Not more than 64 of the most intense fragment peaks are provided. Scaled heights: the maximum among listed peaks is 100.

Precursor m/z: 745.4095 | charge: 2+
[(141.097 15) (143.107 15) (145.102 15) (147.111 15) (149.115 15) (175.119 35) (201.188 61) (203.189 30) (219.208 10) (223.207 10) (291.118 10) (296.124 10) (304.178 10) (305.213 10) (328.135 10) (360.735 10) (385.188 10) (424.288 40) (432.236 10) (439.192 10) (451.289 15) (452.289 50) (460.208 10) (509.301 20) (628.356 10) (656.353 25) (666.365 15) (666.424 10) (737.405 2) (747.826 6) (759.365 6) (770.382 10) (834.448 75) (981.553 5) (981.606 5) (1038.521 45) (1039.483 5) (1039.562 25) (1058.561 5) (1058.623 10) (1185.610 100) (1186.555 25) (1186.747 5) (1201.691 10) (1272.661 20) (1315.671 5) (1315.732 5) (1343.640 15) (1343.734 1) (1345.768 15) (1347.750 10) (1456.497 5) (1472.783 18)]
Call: (itraq8)-FGFPAFSGISR (confidence 99%)
Modifications: an iTRAQ 8-plex tag on the N-terminus
Elemental formula: C64[13C]7H104N17[15N]O17
Calculated mass: 1488.8032 Da
Precursor error: +0.8 ppm
Matched intensity: 32%
Backbone bonds with an ion: 7 of 10
Protein: Biliverdin reductase A (BLVRA, P53004)
Position in protein: 162-172
Organism: Homo sapiens
Stretches of unproven order: F6-S7, G8-S10
Assignments:
ion	m/z
y8	834.448
b1	452.289
y10	1038.521
a1	424.288
y1	175.119
b2	509.301
y6	666.365
tag ion	305.213
b7	1058.561
y7	737.405

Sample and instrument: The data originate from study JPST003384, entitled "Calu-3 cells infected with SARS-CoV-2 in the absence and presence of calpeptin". The sample was taken from Homo sapiens. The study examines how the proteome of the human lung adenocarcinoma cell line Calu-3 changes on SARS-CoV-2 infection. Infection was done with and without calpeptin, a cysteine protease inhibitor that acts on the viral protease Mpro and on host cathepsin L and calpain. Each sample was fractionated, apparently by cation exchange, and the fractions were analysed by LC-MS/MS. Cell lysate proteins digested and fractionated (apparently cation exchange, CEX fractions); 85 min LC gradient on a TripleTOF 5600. Experimental condition: strain: Calu-3; material: cells. The proteins had been digested by trypsin. Measurements were performed with TripleTOF 5600 as the instrument.